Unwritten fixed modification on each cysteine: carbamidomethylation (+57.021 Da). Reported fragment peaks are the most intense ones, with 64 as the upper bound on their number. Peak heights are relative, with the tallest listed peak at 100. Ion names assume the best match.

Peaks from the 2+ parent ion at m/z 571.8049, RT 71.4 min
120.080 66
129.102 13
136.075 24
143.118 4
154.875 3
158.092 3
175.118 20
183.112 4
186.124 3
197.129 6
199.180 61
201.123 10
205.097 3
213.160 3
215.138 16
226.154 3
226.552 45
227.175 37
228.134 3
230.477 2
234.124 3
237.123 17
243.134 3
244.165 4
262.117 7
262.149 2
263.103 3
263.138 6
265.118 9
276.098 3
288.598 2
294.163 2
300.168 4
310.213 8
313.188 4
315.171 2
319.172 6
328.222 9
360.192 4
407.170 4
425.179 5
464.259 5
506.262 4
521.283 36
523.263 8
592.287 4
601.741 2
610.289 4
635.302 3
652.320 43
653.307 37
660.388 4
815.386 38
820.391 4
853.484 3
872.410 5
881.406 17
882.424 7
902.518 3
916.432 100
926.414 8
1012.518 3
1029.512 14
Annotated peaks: imm. F (120.080); imm. Y (136.075); y1-NH3 (158.092); y1 (175.118); internal LT-H2O (197.129); a2 (199.180); internal GF (205.097); internal LT (215.138); b2 (227.175); internal TY-CO (237.123); internal TY (265.118); y3-NH3 (300.168); b3-H2O (310.213); b3 (328.222); internal MGFA (407.170); y4 (464.259); y9-H2O²⁺ (506.262); y5 (521.283); y6-NH3 (635.302); y6 (652.320); y7 (815.386); y8 (916.432); y9 (1029.512)
Top candidate: ILTYMGFAAR (confidence 99%)
Bonds covered: 7 of 9
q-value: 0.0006
Protein's organism: Fervidobacterium changbaicum
Observed mass: 1141.595 Da
Stretches of unproven order: F7-A9

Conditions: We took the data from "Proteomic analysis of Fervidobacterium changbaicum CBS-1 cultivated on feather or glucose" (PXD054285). Sample: Fervidobacterium changbaicum. Sample details: strain: CBS-1; genome: CP026721. Proteolytic enzyme: trypsin. Measurements were performed with Orbitrap Exploris 480 as the instrument.